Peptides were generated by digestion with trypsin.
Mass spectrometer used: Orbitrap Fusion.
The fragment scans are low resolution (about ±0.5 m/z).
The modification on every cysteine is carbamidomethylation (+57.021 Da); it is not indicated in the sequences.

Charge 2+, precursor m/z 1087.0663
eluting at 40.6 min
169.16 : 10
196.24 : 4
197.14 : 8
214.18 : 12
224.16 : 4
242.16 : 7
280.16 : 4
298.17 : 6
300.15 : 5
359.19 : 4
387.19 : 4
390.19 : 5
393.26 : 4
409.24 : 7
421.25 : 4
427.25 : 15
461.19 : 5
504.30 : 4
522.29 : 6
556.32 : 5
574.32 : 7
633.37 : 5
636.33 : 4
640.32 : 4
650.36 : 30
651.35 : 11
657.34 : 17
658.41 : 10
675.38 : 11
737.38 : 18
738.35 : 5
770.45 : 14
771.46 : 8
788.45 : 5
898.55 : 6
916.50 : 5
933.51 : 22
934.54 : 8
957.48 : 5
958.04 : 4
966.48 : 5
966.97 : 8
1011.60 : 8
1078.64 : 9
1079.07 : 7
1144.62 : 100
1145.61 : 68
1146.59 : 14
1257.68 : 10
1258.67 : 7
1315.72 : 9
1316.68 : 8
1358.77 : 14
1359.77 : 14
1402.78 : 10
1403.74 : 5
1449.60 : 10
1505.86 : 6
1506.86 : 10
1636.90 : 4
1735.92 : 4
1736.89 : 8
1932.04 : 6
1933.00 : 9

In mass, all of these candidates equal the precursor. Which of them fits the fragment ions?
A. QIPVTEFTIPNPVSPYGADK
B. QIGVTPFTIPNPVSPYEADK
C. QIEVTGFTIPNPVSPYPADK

QIPVTEFTIPNPVSPYGADK (A).

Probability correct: 0.99
Peak assignments:
214.18 → a2
224.16 → b2-H2O
242.16 → b2
390.19 → y4
421.25 → b4-NH3
522.29 → b5-NH3
633.37 → y6-NH3
640.32 → a6
650.36 → y6
737.38 → y7
738.35 → y7 M+1
898.55 → b8-H2O
933.51 → y9
934.54 → y9 M+1
957.48 → y18-H2O++
966.48 → y18++
1011.60 → b9-H2O
1144.62 → y11
1145.61 → y11 M+1
1257.68 → y12
1258.67 → y12 M+1
1358.77 → y13
1359.77 → y13 M+1
1506.86 → b14-NH3
1735.92 → y16
1932.04 → y18
1933.00 → y18 M+1